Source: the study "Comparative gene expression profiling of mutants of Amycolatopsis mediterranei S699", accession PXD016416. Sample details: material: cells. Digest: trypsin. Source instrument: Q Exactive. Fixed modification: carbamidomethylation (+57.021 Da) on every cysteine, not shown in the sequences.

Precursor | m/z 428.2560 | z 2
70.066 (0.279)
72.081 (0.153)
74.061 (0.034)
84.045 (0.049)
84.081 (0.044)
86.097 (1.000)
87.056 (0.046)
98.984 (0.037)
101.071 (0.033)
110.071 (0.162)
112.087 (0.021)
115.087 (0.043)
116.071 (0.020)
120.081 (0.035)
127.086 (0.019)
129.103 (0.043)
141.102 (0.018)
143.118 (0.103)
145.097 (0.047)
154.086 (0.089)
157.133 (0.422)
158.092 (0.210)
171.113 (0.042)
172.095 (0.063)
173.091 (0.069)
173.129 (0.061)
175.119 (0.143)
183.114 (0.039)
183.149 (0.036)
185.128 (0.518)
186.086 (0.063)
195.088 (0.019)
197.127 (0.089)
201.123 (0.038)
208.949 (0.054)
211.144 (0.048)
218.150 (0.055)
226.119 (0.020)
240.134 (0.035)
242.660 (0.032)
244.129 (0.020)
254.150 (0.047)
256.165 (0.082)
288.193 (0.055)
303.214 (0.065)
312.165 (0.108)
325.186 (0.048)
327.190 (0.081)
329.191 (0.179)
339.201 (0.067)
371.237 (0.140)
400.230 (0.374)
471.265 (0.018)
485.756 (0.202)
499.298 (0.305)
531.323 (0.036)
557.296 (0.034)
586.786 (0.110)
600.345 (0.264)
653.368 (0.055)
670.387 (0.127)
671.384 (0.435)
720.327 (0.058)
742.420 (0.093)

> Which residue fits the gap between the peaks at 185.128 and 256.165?
The spacing comes out at 71.037. That corresponds to alanine (A), residue mass 71.037.

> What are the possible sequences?
LAATVAPGR 99%

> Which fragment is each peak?
70.066 [imm P] | 72.081 [imm V] | 74.061 [imm T] | 86.097 [imm L/I] | 112.087 [imm R-17] | 143.118 [internal-VA-28] | 145.097 [internal-AT-28] | 157.133 [a2] | 158.092 [y1-17] | 171.113 [internal-VA] | 173.091 [internal-AT] | 173.129 [internal-TV-28] | 175.119 [y1] | 183.114 [internal-TV-18] | 185.128 [b2] | 201.123 [internal-TV] | 226.119 [internal-APG] | 244.129 [internal-AAT] | 256.165 [b3] | 312.165 [y3-17] | 325.186 [internal-VAPG] | 327.190 [y7-18^2] | 329.191 [y3] | 339.201 [b4-18] | 400.230 [y4] | 499.298 [y5] | 600.345 [y6] | 653.368 [y7-18] | 671.384 [y7] | 742.420 [y8]